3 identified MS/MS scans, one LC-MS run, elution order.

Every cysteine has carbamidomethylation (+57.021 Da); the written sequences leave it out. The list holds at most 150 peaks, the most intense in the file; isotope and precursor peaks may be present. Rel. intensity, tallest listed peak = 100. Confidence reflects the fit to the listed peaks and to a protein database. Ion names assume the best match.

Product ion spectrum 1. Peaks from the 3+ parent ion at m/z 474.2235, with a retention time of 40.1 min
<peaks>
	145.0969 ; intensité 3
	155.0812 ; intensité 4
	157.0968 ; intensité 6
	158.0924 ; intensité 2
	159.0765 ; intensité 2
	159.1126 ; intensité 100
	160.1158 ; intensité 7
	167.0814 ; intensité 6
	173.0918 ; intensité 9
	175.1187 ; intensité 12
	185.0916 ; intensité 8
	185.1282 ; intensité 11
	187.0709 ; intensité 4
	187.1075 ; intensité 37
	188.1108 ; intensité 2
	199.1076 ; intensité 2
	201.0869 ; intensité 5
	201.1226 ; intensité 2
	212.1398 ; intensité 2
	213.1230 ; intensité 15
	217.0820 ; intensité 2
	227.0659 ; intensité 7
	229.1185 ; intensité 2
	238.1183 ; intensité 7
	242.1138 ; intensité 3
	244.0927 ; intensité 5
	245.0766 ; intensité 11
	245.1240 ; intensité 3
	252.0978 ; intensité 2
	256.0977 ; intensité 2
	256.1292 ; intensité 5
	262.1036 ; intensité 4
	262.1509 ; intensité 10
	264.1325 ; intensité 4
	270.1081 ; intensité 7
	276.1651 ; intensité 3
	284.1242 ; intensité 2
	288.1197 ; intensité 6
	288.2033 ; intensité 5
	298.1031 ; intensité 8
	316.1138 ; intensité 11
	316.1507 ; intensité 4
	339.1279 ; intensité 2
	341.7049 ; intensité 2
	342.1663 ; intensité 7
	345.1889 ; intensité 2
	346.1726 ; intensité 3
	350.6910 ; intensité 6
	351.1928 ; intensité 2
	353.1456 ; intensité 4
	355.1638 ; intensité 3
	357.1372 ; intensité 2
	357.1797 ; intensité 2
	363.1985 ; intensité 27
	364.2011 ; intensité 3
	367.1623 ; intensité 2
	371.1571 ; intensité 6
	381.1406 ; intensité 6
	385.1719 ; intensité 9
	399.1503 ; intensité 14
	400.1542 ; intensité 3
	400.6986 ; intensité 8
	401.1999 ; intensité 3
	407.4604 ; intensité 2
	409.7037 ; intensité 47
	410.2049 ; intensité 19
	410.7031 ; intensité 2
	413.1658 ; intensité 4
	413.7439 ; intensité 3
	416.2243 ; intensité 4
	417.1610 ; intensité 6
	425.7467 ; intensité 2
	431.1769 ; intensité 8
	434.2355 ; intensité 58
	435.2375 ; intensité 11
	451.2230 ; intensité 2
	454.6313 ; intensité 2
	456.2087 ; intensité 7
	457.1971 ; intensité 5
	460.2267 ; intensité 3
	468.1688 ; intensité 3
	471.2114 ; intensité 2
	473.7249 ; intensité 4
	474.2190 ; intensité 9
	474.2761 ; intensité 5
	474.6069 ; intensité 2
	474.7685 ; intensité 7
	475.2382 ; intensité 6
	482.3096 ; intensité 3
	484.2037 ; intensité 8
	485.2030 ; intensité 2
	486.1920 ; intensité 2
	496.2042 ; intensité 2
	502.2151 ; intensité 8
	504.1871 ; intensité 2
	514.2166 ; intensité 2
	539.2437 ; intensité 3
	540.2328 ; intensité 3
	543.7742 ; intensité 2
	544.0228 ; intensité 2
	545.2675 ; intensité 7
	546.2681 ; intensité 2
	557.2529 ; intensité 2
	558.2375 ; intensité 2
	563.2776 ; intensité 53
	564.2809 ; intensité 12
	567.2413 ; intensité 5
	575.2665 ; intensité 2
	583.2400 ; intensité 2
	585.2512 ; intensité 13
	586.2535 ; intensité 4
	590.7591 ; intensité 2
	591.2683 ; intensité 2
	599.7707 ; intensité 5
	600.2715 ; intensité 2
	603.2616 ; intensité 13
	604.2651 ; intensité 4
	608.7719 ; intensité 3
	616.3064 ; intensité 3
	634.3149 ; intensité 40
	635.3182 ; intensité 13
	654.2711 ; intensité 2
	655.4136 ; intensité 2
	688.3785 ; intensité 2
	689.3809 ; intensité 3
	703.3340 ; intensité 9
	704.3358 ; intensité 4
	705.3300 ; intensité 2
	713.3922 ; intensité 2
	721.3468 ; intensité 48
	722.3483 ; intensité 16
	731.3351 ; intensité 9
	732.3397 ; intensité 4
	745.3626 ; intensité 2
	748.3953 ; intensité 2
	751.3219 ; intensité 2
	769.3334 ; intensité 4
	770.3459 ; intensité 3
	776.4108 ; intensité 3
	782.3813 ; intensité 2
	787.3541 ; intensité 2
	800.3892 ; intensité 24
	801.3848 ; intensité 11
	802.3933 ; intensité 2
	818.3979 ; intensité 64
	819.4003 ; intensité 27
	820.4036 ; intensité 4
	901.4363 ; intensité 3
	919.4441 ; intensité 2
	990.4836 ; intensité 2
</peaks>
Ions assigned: 145.0969 [internal-AT-CO] | 155.0812 [internal-AT-H2O] | 157.0968 [internal-PS-CO] | 158.0924 [y(1)-NH3] | 159.0765 [internal-SA] | 159.1126 [a(2)] | 160.1158 [a(2) 13C] | 167.0814 [internal-PS-H2O] | 173.0918 [internal-AT] | 175.1187 [y(1)] | 185.0916 [internal-PS] | 187.0709 [internal-DA] | 187.1075 [b(2)] | 188.1108 [b(2) 13C] | 199.1076 [internal-TP] | 201.0869 [internal-AE] | 201.1226 [internal-VE-CO] | 217.0820 [internal-ED-CO] | 227.0659 [internal-ED-H2O] | 229.1185 [internal-VE] | 238.1183 [internal-PSA-H2O] | 245.0766 [internal-ED] | 245.1240 [y(2)-NH3] | 256.1292 [internal-PSA] | 262.1509 [y(2)] | 270.1081 [internal-DAT-H2O] | 288.1197 [internal-DAT] | 298.1031 [internal-EDA-H2O] | 316.1138 [internal-EDA] | 316.1507 [b(3)] | 345.1889 [y(3)-H2O] | 346.1726 [y(3)-NH3] | 357.1797 [internal-ATPS] | 363.1985 [y(3)] | 364.2011 [y(3) 13C] | 385.1719 [internal-DATP] | 400.6986 [y(8)-H2O²⁺] | 401.1999 [y(8)-H2O²⁺ 13C] | 409.7037 [y(8)²⁺] | 410.2049 [y(8)²⁺ 13C] | 410.7031 [y(8)²⁺ 13C2] | 413.1658 [b(4)-H2O] | 416.2243 [y(4)-H2O] | 417.1610 [internal-EDAT] | 431.1769 [b(4)] | 434.2355 [y(4)] | 435.2375 [y(4) 13C] | 451.2230 [y(9)-H2O²⁺] | 456.2087 [internal-PSAEA] | 460.2267 [y(9)²⁺] | 474.2190 [a(5)] | 484.2037 [b(5)-H2O] | 485.2030 [b(5)-H2O 13C] | 502.2151 [b(5)] | 545.2675 [y(5)-H2O] | 546.2681 [y(5)-H2O 13C] | 557.2529 [internal-PSAEAT] | 563.2776 [y(5)] | 564.2809 [y(5) 13C] | 575.2665 [a(6)] | 585.2512 [b(6)-H2O] | 586.2535 [b(6)-H2O 13C] | 603.2616 [b(6)] | 604.2651 [b(6) 13C] | 608.7719 [y(12)-H2O²⁺] | 616.3064 [y(6)-H2O] | 634.3149 [y(6)] | 635.3182 [y(6) 13C] | 703.3340 [y(7)-H2O] | 704.3358 [y(7)-H2O 13C] | 721.3468 [y(7)] | 722.3483 [y(7) 13C] | 769.3334 [b(8)-H2O] | 800.3892 [y(8)-H2O] | 818.3979 [y(8)] | 819.4003 [y(8) 13C] | 820.4036 [y(8) 13C2] | 901.4363 [y(9)-H2O] | 919.4441 [y(9)] | 990.4836 [y(10)]
Candidate: SVEDATPSAEATSR 0.99
Molecular formula: C56H93N17O26
Intensity explained: 79%

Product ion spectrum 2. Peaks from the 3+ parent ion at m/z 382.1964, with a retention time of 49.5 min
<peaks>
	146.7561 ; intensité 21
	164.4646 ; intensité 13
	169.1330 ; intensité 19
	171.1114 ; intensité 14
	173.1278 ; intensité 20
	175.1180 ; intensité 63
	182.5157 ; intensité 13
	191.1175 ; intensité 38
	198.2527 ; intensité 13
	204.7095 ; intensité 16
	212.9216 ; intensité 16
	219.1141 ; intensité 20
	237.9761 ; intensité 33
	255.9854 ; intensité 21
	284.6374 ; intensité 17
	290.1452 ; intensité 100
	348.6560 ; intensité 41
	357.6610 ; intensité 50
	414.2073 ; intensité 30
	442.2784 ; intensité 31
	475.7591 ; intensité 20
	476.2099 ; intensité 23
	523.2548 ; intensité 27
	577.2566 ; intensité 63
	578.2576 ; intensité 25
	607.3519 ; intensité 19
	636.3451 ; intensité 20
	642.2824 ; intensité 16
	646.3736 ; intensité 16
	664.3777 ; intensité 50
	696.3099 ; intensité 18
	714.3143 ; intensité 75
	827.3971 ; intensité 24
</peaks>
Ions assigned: 171.1114 [b(2)] | 175.1180 [y(1)] | 191.1175 [internal-AF-CO] | 219.1141 [internal-AF] | 290.1452 [y(2)] | 348.6560 [y(6)-H2O²⁺] | 357.6610 [y(6)²⁺] | 414.2073 [y(7)²⁺] | 476.2099 [y(4)] | 523.2548 [y(9)²⁺] | 577.2566 [y(5)] | 578.2576 [y(5) 13C] | 696.3099 [y(6)-H2O] | 714.3143 [y(6)] | 827.3971 [y(7)]
Candidate: VAFLHTADDR 0.99
Molecular formula: C50H77N15O16
Intensity explained: 62%

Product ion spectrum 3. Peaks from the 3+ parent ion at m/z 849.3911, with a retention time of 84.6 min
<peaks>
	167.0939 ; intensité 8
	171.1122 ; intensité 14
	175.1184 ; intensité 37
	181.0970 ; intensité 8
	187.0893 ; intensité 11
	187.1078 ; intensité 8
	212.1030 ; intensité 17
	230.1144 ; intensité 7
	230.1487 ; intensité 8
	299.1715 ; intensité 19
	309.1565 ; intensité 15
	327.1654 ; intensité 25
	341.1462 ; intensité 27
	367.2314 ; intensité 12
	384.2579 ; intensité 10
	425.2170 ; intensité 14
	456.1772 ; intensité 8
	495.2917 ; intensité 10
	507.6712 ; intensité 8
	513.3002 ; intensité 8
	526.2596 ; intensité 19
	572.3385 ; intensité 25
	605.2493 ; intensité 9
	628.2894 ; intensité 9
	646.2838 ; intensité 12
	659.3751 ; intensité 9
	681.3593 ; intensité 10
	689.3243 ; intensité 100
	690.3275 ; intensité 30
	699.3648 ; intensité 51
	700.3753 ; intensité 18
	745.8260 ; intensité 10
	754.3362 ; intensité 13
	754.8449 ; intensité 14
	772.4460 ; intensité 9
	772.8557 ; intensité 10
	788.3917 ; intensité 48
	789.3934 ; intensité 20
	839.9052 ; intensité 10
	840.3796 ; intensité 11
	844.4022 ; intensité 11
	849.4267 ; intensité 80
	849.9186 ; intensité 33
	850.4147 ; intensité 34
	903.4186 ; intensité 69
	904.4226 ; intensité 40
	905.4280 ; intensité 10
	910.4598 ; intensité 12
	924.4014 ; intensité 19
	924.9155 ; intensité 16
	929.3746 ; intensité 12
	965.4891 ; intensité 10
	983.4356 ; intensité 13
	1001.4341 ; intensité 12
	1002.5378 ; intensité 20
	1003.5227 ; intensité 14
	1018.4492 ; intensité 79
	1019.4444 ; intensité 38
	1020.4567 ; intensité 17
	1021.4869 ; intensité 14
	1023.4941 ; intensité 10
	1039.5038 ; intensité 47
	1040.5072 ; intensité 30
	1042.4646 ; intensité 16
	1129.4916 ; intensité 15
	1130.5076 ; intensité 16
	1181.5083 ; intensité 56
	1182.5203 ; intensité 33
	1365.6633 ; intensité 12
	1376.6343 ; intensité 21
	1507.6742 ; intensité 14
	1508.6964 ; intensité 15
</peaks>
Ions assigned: 171.1122 [b(2)] | 175.1184 [y(1)] | 212.1030 [internal-PN] | 230.1144 [internal-TQ] | 299.1715 [internal-GLGA] | 309.1565 [internal-PTQ-H2O] | 327.1654 [internal-PTQ] | 341.1462 [internal-PNE] | 425.2170 [y(3)] | 495.2917 [b(6)-H2O] | 513.3002 [b(6)] | 526.2596 [y(4)] | 646.2838 [y(10)-H2O²⁺] | 681.3593 [b(8)-H2O] | 689.3243 [y(5)] | 690.3275 [y(5) 13C] | 699.3648 [b(8)] | 745.8260 [y(12)-NH3²⁺] | 754.3362 [y(12)²⁺] | 754.8449 [y(12)²⁺ 13C] | 788.3917 [y(6)] | 789.3934 [y(6) 13C] | 903.4186 [y(7)] | 904.4226 [y(7) 13C] | 905.4280 [y(7) 13C2] | 910.4598 [b(10)] | 924.4014 [y(15)²⁺] | 1018.4492 [y(8)] | 1019.4444 [y(8) 13C] | 1020.4567 [y(8) 13C2] | 1021.4869 [b(11)-H2O] | 1039.5038 [b(11)] | 1040.5072 [b(11) 13C] | 1181.5083 [y(9)] | 1182.5203 [y(9) 13C] | 1365.6633 [b(14)] | 1507.6742 [y(12)]
Candidate: LGLGATADPNEPTQYDDVYTSYR 0.99
Molecular formula: C111H164N28O41
Intensity explained: 65%
Source protein: SUPPRESSOR-OF-WHITE-APRICOT/SURP RNA-binding domain containing protein 1 (SWAP1, O49570)

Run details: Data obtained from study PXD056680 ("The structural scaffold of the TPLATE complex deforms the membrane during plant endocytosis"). The sample comes from Arabidopsis thaliana. The study determines the structure and flexibility of the plant TPLATE endocytic complex by integrative structural approaches including crosslinking mass spectrometry. Proteolytic enzyme: trypsin.